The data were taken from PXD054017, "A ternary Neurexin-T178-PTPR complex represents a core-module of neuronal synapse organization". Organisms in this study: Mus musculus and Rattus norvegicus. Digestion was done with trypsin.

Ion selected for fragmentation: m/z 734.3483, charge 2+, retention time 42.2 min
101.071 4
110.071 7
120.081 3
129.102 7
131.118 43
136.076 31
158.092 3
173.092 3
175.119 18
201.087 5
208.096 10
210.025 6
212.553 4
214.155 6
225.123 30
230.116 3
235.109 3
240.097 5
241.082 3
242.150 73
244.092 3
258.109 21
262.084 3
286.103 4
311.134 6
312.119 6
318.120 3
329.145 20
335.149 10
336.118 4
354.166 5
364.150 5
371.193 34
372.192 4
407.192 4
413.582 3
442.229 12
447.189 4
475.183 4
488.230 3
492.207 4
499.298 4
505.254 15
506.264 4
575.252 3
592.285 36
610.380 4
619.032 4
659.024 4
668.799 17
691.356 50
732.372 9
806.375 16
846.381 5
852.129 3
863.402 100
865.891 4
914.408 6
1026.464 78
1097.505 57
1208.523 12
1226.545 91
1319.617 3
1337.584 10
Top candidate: IQEAYGDVSGLC(+57.02)R (confidence 99%)
Precursor mass error: -0.2 ppm | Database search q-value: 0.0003
Ion assignments: {"101.071": "Q immonium", "136.076": "Y immonium", "158.092": "y1-NH3", "173.092": "internal EA-CO", "175.119": "y1", "201.087": "internal EA", "214.155": "a2", "225.123": "b2-NH3", "235.109": "internal AY", "240.097": "internal QE-H2O", "242.150": "b2", "258.109": "internal QE", "311.134": "internal QEA-H2O", "318.120": "y2-NH3", "329.145": "internal QEA", "335.149": "y2", "336.118": "internal YGD", "354.166": "b3-NH3", "364.150": "internal EAY", "371.193": "b3", "442.229": "b4", "488.230": "y4-NH3", "492.207": "internal QEAY", "505.254": "y4", "592.285": "y5", "668.799": "y12-H2O^2", "691.356": "y6", "806.375": "y7", "846.381": "y8-NH3", "863.402": "y8", "1026.464": "y9", "1097.505": "y10", "1208.523": "y11-H2O", "1226.545": "y11", "1337.584": "y12-NH3"}